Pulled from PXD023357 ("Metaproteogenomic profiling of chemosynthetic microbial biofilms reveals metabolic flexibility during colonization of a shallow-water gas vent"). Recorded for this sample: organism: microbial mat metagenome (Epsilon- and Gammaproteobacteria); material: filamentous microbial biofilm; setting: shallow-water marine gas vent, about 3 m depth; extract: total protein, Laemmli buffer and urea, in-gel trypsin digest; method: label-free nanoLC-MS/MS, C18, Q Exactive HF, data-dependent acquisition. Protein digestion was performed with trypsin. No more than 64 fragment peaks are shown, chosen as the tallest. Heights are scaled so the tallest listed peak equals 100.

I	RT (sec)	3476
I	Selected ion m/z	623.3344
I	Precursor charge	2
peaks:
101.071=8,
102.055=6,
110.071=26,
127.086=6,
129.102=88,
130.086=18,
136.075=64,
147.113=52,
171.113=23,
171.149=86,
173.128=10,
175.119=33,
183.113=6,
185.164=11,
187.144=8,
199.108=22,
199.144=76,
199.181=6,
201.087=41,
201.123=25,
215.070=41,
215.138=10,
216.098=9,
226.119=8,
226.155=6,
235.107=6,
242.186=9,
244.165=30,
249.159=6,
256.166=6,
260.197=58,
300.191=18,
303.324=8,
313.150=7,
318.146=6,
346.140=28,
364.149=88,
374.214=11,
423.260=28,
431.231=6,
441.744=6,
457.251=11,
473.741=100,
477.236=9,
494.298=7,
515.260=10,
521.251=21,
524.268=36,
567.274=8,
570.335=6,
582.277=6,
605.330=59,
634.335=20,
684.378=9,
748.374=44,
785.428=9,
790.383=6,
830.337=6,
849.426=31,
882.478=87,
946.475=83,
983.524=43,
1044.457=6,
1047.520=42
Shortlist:
1) VVTPTNIM[+15.9949]AQR | 99%
Molecular formula: C52H92N16O17S | Calculated monoisotopic mass: 1244.6547 Da | Precursor mass error: -0.4 ppm | Intensity explained: 48% | Backbone bonds with an ion: 8 of 10 | Precursor neutral mass: 1244.654 Da
Labelled peaks:
175.119,y1
374.214,y3
521.251,y4
634.335,y5
748.374,y6
849.426,y7
946.475,y8
473.741,y8^2
1047.520,y9
524.268,y9^2
199.144,b2
300.191,b3
457.251,y4-CH4SO
570.335,y5-CH4SO
684.378,y6-CH4SO
785.428,y7-CH4SO
882.478,y8-CH4SO
441.744,y8-CH4SO^2
983.524,y9-CH4SO
515.260,y9-H2O^2
171.149,a2
313.150,int PTN
101.071,immonium Q